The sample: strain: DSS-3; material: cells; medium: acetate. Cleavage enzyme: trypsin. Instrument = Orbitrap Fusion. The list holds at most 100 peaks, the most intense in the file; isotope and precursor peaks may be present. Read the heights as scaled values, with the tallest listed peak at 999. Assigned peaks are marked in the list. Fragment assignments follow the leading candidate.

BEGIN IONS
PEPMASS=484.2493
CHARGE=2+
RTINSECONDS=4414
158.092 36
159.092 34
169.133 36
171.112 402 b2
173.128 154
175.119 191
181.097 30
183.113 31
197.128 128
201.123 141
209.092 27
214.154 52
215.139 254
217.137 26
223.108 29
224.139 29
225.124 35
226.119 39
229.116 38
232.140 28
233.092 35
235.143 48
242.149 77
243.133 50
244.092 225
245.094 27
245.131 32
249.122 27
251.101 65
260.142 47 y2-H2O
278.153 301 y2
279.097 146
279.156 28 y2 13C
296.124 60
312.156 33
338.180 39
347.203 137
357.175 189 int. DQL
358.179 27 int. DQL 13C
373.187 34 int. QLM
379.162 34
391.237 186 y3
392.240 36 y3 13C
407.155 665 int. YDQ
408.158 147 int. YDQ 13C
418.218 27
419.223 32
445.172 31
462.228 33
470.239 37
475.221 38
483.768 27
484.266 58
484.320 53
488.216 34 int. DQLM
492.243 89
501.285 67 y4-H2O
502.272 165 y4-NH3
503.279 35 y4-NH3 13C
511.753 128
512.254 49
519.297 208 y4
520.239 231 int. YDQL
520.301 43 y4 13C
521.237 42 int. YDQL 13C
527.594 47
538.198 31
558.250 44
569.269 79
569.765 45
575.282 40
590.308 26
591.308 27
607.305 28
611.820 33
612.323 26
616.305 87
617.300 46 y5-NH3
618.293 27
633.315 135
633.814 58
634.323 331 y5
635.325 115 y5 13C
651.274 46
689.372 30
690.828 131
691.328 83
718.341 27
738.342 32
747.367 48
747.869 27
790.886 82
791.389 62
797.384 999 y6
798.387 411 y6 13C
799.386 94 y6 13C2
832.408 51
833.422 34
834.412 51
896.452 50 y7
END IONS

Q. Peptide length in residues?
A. The peptide has 8 residues.

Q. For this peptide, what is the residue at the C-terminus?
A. Lysine [K].

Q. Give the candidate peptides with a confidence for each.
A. AVYDQLMK (0.99)